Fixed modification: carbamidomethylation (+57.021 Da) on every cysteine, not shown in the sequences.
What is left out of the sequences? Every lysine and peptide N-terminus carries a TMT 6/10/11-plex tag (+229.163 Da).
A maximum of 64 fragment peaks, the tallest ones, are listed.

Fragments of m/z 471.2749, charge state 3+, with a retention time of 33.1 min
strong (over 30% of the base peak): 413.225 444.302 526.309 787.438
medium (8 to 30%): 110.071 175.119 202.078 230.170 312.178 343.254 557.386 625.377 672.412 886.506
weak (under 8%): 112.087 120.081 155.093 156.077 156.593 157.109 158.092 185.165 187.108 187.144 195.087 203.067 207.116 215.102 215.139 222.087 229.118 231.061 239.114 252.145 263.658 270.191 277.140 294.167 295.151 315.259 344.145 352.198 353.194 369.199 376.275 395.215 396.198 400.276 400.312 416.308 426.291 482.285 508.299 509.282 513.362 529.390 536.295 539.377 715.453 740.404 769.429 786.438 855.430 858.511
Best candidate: ITLDDVITHR
Reliability: confident
Other contenders: n/a
Monoisotopic mass: 1410.8034 Da
Matched intensity: 90%
Bonds covered: 9 of 9
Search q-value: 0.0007
From protein: Glutathione-dependent formaldehyde dehydrogenase (EU348_10755, A0A411DMQ7)
Location: 350-359
Precursor neutral mass: 1410.803 Da
Stretches of unproven order: none
Peak labels:
- 787.438: b5
- 413.225: y3
- 526.309: y4
- 444.302: b2
- 175.119: y1
- 672.412: b4
- 557.386: b3
- 343.254: b1
- 886.506: b6
- 312.178: y2
- 230.170: cleaved tag
- 625.377: y5
- 110.071: Imm-H
- 740.404: y6
- 239.114: int. TH
- 295.151: y2-NH3
- 396.198: y3-NH3
- 315.259: a1
- 855.430: y7
- 426.291: b2-H2O
- 187.108: int. DV-CO
- 207.116: y3^2+
- 263.658: y4^2+
- 509.282: y4-NH3
- 231.061: int. DD
- 508.299: y4-H2O
- 769.429: b5-H2O
- 156.593: y2^2+
- 529.390: a3
- 158.092: y1-NH3
- 858.511: a6
- 229.118: int. LD
- 187.144: int. TL-CO
- 395.215: y3-H2O
- 539.377: b3-H2O
- 215.139: int. TL
- 215.102: int. DV
- 112.087: Imm-R-NH3
- 344.145: int. LDD
- 416.308: a2
- 157.109: y1-H2O
- 352.198: int. ITH
- 294.167: y2-H2O
- 203.067: int. DD-CO

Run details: Organism(s): Chryseobacterium sp. P567. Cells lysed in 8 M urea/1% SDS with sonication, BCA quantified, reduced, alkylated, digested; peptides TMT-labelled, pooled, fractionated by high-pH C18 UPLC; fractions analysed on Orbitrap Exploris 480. Recorded for this sample: strain: WX1; material: cells; time: 24 h; medium: doxycycline degradation medium. The proteins underwent trypsin digestion. Mass spectrometer Orbitrap Exploris 480, fragmentation HCD.